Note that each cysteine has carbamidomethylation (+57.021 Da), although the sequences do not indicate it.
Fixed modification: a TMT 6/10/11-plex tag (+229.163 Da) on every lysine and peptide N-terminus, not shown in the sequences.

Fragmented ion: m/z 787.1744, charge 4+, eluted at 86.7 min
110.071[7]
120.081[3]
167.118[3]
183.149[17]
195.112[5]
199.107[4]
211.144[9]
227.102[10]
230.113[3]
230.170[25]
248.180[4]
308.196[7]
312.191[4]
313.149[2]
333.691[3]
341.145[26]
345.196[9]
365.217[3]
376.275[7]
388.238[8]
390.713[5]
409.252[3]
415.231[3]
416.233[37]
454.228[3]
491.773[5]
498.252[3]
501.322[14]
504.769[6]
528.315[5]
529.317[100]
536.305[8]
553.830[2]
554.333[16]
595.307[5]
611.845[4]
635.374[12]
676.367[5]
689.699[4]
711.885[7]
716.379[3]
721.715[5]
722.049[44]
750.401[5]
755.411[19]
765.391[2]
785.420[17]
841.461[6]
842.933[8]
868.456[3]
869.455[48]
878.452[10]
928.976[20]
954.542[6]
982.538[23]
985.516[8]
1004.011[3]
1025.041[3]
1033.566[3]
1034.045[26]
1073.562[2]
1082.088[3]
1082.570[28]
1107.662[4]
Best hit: DAIPENLPPLTADFAEDKDVCK (very high, 99%)
Molecular formula: C131[13C]12H228N29[15N]3O44S; Calculated monoisotopic mass: 3144.6622 Da; Error: +2.0 ppm; Matched intensity: 89%; Bond coverage: 20 of 21; Source protein: Albumin (ALB, P02769); Location: 319-340; Order not fixed by the main ion series: P4-E5
Fragment matches:
b3	529.32
b6	869.46
y15 3+	722.05
b2	416.23
y15 2+	1082.57
internal PEN	341.15
y14 2+	1034.05
tag ion	230.17
b7	982.54
y12 2+	928.98
b5	755.41
y9 2+	785.42
internal IP-CO	183.15
y5 2+	554.33
a3	501.32
y3	635.37
y11 2+	878.45
internal PE	227.10
internal IP	211.14
b1	345.20
a2	388.24
y10 2+	842.93
y2	536.31
y13 2+	985.52
y1	376.28
y8 2+	711.89
internal LPP	308.20
a7	954.54
a6	841.46
internal PPLTAD	595.31
internal PP	195.11
y4	750.40
y7 2+	676.37
y14 3+	689.70
y6 2+	611.85
y5	1107.66
internal PE-CO	199.11
internal PLT	312.19
internal PP-CO	167.12
internal PLTAD	498.25
imm F	120.08
internal IPEN	454.23
y14-H2O 2+	1025.04
y15-H2O 2+	1073.56

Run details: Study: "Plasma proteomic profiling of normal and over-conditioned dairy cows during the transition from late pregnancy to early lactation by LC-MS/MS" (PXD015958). Source organism: Bos taurus. Recorded for this sample: strain: Holstein; material: blood plasma. The protein sample was treated with trypsin for digestion. Acquired on Q Exactive Plus.